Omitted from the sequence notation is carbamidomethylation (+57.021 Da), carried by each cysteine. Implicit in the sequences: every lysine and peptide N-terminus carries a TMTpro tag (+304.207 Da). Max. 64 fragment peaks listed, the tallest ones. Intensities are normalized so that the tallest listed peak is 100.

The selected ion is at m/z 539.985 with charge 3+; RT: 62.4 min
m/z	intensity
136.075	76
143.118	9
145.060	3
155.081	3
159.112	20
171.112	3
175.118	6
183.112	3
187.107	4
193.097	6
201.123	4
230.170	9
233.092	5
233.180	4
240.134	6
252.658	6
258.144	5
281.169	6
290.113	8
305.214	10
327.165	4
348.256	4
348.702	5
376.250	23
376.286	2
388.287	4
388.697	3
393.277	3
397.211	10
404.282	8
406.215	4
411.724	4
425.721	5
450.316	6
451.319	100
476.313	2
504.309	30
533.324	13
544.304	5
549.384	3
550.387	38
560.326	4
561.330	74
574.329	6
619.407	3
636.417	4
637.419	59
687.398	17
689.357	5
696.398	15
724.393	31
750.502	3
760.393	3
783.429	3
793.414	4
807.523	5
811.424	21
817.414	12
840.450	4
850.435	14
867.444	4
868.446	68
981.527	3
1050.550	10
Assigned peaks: y1 +K (451.319) | y2 +V (550.387) | y3 +S (637.419) | y4 +L (750.502) | y5 +G (807.523) | b1 +A (376.250) | b2 +Q (504.309) | b3 +G (561.330) | b4 +Y (724.393) | b5 +S (811.424) | b6 +G (868.446) | b7 +L (981.527) | y3-18 (619.407) | b3-17 (544.304) | b5-18 (793.414) | b6-18 (850.435) | b8-18 (1050.550) | a1 (348.256) | a2 (476.313) | a4 (696.398) | a5 (783.429) | a6 (840.450) | internal GL-28 (143.118) | internal SG (145.060) | internal SV-28 (159.112) | internal GL (171.112) | internal LS-18 (183.112) | internal SV (187.107) | internal LS (201.123) | internal SGL-18 (240.134) | internal SGL (258.144) | Imm-Y (136.075) | whole tag (305.214)
Putative peptide: AQGYSGLSVK, 0.99
Modified residues: only the fixed ones; Monoisotopic mass: 1616.9383 Da; Matched intensity: 79%; Cleavages seen: 9 of 9; Protein match: Thrombospondin-1 (THBS1, P07996); Protein positions: 1055-1064; Organism: Homo sapiens

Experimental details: The sample comes from Homo sapiens. Cleaved with trypsin. MS instrument: Orbitrap Exploris 480 | fragmentation: HCD.